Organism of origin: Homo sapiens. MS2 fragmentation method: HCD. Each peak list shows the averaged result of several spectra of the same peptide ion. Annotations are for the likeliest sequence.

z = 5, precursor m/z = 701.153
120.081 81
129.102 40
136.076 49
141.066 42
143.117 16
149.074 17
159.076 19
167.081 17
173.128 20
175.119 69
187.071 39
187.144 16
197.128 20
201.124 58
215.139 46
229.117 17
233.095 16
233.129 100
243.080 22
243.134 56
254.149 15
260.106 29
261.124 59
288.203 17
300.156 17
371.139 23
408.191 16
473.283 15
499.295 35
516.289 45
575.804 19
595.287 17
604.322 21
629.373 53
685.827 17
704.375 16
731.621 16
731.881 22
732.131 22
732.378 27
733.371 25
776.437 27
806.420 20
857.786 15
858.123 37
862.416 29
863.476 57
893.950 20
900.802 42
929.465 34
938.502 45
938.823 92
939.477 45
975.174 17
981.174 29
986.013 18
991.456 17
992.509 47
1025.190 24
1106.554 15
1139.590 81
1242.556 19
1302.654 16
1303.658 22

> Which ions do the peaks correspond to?
imm Y: 136.076
a2: 159.076
y1: 175.119
b2: 187.071
y2: 288.203
b3: 300.156
y4: 473.283
y5: 604.322
y11 2+: 685.827
y6: 733.371
y13 2+: 806.420
y21 3+: 858.123
y7: 862.416
y23 3+: 938.823
y8: 991.456
y25 3+: 1025.190
y10: 1242.556

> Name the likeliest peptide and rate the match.
  ADLEMQIENLKEELAYLKKNHEEEMNALR | 99%